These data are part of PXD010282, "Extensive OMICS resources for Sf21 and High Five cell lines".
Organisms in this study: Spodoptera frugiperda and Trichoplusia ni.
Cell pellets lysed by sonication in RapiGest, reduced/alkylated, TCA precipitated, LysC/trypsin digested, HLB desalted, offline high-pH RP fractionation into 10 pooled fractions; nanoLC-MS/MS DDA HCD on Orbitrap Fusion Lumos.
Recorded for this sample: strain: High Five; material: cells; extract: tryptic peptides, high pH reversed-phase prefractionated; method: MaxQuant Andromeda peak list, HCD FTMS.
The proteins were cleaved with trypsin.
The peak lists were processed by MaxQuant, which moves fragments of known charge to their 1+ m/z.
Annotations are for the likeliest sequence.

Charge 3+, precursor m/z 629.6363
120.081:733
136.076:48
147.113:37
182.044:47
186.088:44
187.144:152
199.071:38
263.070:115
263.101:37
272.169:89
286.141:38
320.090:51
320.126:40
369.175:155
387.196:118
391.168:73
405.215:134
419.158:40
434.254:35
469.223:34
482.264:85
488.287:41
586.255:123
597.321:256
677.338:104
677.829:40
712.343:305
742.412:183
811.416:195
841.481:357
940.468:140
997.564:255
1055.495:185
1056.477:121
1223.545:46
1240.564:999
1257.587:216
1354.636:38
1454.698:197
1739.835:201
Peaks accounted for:
147.113 → y1 +K
434.254 → y3 +MR
597.321 → y4 +Y
712.343 → y5 +D
811.416 → y6 +V
940.468 → y7 +E
1055.495 → y8 +D
1240.564 → y10 +GQ
677.338 → y11²⁺ +I
1454.698 → y12 +T
1739.835 → y15 +N[Deamidated]GL
263.101 → b2 +FN[Deamidated]
320.126 → b3 +G
1223.545 → y10-NH3
186.088 → int GQ
286.141 → int N[Deamidated]GL
120.081 → immonium F
136.076 → immonium Y
Peptide: FN[Deamidated]GLTIGQDEVDYMRK 0.98
Modified residues: deamidation on N2 | Formula: C82H127N21O28S | Precursor error: -0.5 ppm | Intensity explained: 59% | Species: Trichoplusia ni | Measured neutral mass: 1885.887 Da | Residues the ladder does not order: G7-Q8, M14-R15